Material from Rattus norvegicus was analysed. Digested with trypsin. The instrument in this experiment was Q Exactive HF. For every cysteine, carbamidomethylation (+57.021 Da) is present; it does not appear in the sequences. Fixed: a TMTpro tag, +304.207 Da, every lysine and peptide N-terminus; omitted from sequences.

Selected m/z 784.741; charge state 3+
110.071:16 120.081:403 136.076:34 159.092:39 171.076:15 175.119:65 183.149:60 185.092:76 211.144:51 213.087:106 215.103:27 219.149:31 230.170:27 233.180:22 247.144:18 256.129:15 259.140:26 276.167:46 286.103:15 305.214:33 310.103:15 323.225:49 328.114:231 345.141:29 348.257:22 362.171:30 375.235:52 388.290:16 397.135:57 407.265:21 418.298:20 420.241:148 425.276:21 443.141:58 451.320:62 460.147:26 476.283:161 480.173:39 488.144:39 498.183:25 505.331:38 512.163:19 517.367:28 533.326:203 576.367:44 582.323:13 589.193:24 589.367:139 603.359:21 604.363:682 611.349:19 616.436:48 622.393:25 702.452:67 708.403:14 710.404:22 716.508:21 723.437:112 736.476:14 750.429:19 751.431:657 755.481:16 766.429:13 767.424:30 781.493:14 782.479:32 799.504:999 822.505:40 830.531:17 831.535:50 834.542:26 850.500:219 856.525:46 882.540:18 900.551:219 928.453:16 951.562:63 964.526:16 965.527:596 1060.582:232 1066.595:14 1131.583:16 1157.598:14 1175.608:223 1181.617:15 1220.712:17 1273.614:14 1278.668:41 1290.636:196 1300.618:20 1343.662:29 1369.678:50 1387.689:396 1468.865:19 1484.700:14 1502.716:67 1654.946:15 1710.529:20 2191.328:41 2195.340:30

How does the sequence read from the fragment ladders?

The precursor ion at m/z 784.741 carries charge 3+, so its neutral mass is 2351.201 Da.

The y series is read from the C-terminus and starts from water plus a proton (19.018):
y1 175.119: +156.101 = R
y2 276.167: +101.048 = T
y3 375.235: +99.068 = V
y4 476.283: +101.048 = T
y5 589.367: +113.084 = L/I
y6 702.452: +113.085 = L/I
y7 799.504: +97.052 = P
y8 900.551: +101.047 = T
y9 1060.582: +160.031 = C(+57.02)
y10 1175.608: +115.026 = D
y11 1290.636: +115.028 = D
y12 1387.689: +97.053 = P
y13 1502.716: +115.027 = D
From the final y ion to the whole peptide (MH+): 849.49 = a gap of unknown composition

b ladder from the N-terminus, baseline proton = 1.007:
b1 420.241: +419.234 = D with the terminal +304.21
b2 533.326: +113.085 = L/I
b3 604.363: +71.037 = A
b4 751.431: +147.068 = F
b5 850.500: +99.069 = V
b6 965.527: +115.027 = D

Assigned peptide DLAFVDPDDCTPLLTVTR, theoretical mass 2351.200 Da. The ladders do not distinguish L from I.

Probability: 0.99
Assignments: 120.081 imm F; 175.119 y1; 183.149 int. PL-CO; 185.092 int. DP-CO; 211.144 int. PL; 213.087 int. DP; 215.103 int. VD; 219.149 int. FV-CO; 247.144 int. FV; 259.140 y2-NH3; 276.167 y2; 305.214 whole tag; 328.114 int. DPD; 362.171 int. FVD; 375.235 y3; 420.241 b1; 425.276 int. TPLL; 443.141 int. DPDD; 476.283 y4; 488.144 int. PDDC; 505.331 a2; 533.326 b2; 576.367 a3; 589.193 int. PDDCT; 589.367 y5; 604.363 b3; 702.452 y6; 723.437 a4; 751.431 b4; 781.493 y7-H2O; 782.479 y7-NH3; 799.504 y7; 822.505 a5; 850.500 b5; 882.540 y8-H2O; 900.551 y8; 965.527 b6; 1060.582 y9; 1157.598 y10-H2O; 1175.608 y10; 1273.614 y11-NH3; 1290.636 y11; 1369.678 y12-H2O; 1387.689 y12; 1484.700 y13-H2O; 1502.716 y13